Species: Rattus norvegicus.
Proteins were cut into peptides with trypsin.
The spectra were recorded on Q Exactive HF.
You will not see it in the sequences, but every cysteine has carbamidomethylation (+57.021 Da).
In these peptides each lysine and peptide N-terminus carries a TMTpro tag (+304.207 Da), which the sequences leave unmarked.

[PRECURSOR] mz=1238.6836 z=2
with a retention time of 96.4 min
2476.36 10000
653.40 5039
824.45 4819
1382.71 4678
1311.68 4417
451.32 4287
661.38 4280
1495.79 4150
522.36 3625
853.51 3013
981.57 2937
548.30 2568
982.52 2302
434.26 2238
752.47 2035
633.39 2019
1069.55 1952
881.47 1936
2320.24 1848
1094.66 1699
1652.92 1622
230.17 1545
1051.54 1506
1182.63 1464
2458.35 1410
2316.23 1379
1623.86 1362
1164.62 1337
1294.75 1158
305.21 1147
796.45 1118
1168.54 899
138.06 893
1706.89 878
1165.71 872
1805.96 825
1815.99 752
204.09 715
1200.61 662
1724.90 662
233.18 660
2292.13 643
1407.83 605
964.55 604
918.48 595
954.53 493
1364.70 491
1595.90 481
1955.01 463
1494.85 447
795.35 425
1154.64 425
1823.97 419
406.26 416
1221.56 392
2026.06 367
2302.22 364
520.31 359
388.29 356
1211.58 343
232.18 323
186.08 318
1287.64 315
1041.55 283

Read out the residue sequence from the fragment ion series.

Precursor record: m/z 1238.6836 | charge 2+ | neutral mass 2475.353 Da.

y ions, from the C-terminus, starting at water plus a proton (19.018):
y1 451.32: +432.30 = K(+304.21)
y2 522.36: +71.04 = A
y3 653.40: +131.04 = M
y4 752.47: +99.07 = V
y5 853.51: +101.04 = T
y6 981.57: +128.06 = Q
y7 1094.66: +113.09 = L/I
y9 1294.75: +200.09 = a gap, perhaps A + E
y10 1407.83: +113.08 = L/I
y11 1494.85: +87.02 = S
y12 1595.90: +101.05 = T
y13 1652.92: +57.02 = G
y14 1815.99: +163.07 = Y
How far from the last y ion to MH+? 660.37 = a gap, not read here

b ladder, read from the N-terminal end, beginning with a proton (1.007):
b1 434.26: +433.25 = E with the terminal +304.21
b2 548.30: +114.04 = N
b3 661.38: +113.08 = L/I
b4 824.45: +163.07 = Y
b5 881.47: +57.02 = G
b6 982.52: +101.05 = T
b7 1069.55: +87.03 = S
b8 1182.63: +113.08 = L/I
b9 1311.68: +129.05 = E
b10 1382.71: +71.03 = A
b11 1495.79: +113.08 = L/I
b12 1623.86: +128.07 = Q
b13 1724.90: +101.04 = T
b14 1823.97: +99.07 = V
b15 1955.01: +131.04 = M
b16 2026.06: +71.05 = A
Last b ion to MH+ minus water: 432.29 = K(+304.21)

The peptide that matches is ENLYGTSLEAIQTVMAK, with a calculated mass of 2475.354 Da. The ladders do not distinguish L from I.

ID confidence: confident, 99%
Peak labels:
305.21: whole tag
406.26: a1
434.26: b1
451.32: y1
520.31: a2
522.36: y2
548.30: b2
633.39: a3
653.40: y3
661.38: b3
752.47: y4
796.45: a4
824.45: b4
853.51: y5
881.47: b5
954.53: a6
964.55: y6-NH3
981.57: y6
982.52: b6
1041.55: a7
1051.54: b7-H2O
1069.55: b7
1094.66: y7
1154.64: a8
1164.62: b8-H2O
1182.63: b8
1294.75: y9
1311.68: b9
1364.70: b10-H2O
1382.71: b10
1407.83: y10
1494.85: y11
1495.79: b11
1595.90: y12
1623.86: b12
1652.92: y13
1706.89: b13-H2O
1724.90: b13
1805.96: b14-H2O
1815.99: y14
1823.97: b14
1955.01: b15
2026.06: b16
2476.36: p